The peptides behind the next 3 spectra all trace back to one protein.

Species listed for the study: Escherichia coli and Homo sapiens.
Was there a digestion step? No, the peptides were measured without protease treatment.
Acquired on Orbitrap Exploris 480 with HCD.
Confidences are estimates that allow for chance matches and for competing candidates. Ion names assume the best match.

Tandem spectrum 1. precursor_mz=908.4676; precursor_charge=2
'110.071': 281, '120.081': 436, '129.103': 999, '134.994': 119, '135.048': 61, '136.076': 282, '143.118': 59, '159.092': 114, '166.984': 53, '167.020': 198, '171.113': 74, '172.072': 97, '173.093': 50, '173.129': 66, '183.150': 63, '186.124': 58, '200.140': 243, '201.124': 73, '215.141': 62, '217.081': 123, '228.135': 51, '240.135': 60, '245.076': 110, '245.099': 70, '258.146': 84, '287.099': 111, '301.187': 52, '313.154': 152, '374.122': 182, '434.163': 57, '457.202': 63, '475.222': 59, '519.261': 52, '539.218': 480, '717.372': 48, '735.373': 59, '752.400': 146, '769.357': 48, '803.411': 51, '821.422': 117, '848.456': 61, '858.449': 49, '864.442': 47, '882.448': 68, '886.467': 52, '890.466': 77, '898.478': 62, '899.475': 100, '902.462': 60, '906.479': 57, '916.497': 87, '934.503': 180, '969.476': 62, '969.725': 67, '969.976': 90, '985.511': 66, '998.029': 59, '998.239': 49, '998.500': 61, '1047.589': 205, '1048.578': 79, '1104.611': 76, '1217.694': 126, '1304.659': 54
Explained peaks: 313.154 -> y2 | 769.357 -> y7 | 882.448 -> y8 | 200.140 -> b2 | 301.187 -> b3 | 519.261 -> b5 | 821.422 -> b8 | 934.503 -> b9 | 1047.589 -> b10 | 1104.611 -> b11 | 1217.694 -> b12 | 752.400 -> b15++ | 803.411 -> b8-H2O | 916.497 -> b9-H2O | 899.475 -> precursor-H2O++ | 287.099 -> NGD internal | 120.081 -> imm F
Best hit: AKTSMSSKIIGINGDFF - 0.98

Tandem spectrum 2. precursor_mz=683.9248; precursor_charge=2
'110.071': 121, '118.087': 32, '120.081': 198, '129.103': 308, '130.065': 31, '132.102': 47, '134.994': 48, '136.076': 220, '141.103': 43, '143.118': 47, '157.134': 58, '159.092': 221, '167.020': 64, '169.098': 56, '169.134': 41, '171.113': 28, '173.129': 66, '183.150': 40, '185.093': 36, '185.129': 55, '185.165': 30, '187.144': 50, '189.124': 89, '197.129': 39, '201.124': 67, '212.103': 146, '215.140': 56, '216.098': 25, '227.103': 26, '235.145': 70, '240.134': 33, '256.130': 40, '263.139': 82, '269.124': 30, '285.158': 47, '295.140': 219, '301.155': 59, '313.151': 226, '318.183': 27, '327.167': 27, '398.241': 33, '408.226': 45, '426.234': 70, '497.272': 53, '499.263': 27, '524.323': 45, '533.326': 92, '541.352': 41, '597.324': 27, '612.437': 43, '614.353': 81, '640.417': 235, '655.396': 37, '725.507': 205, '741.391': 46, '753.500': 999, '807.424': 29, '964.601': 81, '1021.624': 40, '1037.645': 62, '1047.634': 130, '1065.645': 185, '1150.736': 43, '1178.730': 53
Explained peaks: 118.087 -> y1 | 189.124 -> y2 | 614.353 -> y6 | 541.352 -> b5 | 640.417 -> b6 | 753.500 -> b7 | 964.601 -> b9 | 1065.645 -> b10 | 533.326 -> b10++ | 1178.730 -> b11 | 171.113 -> y2-H2O | 597.324 -> y6-NH3 | 524.323 -> b5-NH3 | 1047.634 -> b10-H2O | 725.507 -> a7 | 1037.645 -> a10 | 1150.736 -> a11 | 295.140 -> PNT-H2O internal | 313.151 -> PNT internal | 426.234 -> IPNT internal | 497.272 -> PNTLA internal
Best hit: ARSLLVIPNTLAV - 0.99

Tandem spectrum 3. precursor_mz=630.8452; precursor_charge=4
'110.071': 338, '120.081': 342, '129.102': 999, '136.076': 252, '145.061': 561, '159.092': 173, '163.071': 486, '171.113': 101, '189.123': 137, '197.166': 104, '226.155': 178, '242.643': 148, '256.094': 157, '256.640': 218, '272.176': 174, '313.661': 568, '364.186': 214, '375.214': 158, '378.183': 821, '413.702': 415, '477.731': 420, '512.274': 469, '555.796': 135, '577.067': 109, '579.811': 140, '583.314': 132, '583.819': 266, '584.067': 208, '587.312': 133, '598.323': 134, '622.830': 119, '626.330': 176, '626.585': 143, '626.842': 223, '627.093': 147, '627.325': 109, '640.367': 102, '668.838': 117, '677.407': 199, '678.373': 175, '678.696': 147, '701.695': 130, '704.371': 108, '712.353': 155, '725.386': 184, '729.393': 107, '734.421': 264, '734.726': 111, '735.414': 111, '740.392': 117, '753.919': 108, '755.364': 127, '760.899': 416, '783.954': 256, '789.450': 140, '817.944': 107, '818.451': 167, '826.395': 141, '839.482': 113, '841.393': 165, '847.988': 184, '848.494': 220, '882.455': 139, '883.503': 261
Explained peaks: 189.123 -> y2 | 677.407 -> y11++ | 734.421 -> y12++ | 783.954 -> y13++ | 847.988 -> y14++ | 883.503 -> y15++ | 375.214 -> b3 | 512.274 -> b4 | 256.640 -> b4++ | 313.661 -> b5++ | 755.364 -> b6 | 378.183 -> b6++ | 826.395 -> b7 | 413.702 -> b7++ | 477.731 -> b8++ | 740.392 -> b18+++ | 171.113 -> y2-H2O | 839.482 -> y14-NH3++ | 626.585 -> precursor-NH3++++ | 110.071 -> imm H | 120.081 -> imm F | 159.092 -> imm W | 848.494 -> y14++ iso1
Best hit: RAFHNEAQVNPERKNLKWIGL - 0.99

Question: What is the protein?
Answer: T-complex protein 1 subunit alpha (TCP1, P17987, Homo sapiens).

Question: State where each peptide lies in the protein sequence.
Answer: AKTSMSSKIIGINGDFF (152-168), ARSLLVIPNTLAV (442-454), RAFHNEAQVNPERKNLKWIGL (468-488).

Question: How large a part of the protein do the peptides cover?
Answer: 51 of 556 residues covered (9%).